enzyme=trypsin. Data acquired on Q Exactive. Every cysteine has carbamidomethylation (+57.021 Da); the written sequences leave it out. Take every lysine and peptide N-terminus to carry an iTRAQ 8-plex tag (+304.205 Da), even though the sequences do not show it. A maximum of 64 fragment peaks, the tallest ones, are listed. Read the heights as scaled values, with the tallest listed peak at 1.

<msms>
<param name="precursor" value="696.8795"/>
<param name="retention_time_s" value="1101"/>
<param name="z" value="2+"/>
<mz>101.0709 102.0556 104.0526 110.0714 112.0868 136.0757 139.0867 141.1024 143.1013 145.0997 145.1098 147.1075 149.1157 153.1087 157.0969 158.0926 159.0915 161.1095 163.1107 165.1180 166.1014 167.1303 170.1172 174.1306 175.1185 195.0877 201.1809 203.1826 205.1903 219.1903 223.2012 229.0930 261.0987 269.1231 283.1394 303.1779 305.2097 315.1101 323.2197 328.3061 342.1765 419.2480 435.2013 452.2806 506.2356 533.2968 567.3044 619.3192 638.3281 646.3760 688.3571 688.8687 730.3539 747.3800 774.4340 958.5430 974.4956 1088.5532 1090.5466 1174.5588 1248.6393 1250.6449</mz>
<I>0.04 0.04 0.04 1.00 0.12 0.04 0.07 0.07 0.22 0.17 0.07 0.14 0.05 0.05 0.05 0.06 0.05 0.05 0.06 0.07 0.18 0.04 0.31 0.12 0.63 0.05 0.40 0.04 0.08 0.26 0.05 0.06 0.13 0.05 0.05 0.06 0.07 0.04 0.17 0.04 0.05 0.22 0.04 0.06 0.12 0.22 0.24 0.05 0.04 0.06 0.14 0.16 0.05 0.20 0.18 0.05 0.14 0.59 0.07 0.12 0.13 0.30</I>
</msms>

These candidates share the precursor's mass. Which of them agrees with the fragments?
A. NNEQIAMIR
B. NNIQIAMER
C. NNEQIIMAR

Answer: B
Ion types: b and y; matched: 4 for A, 10 for B and 4 for C.

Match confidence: firm
Matched peaks: 101.0709 -> imm. Q, 102.0556 -> imm. E, 104.0526 -> imm. M, 112.0868 -> imm. R-NH3, 158.0926 -> y1-NH3, 175.1185 -> y1, 305.2097 -> intact tag, 419.2480 -> b1, 435.2013 -> y3, 506.2356 -> y4, 533.2968 -> b2, 619.3192 -> y5, 646.3760 -> b3, 688.3571 -> p-NH3++, 730.3539 -> y6-NH3, 747.3800 -> y6, 774.4340 -> b4, 958.5430 -> b6, 974.4956 -> y8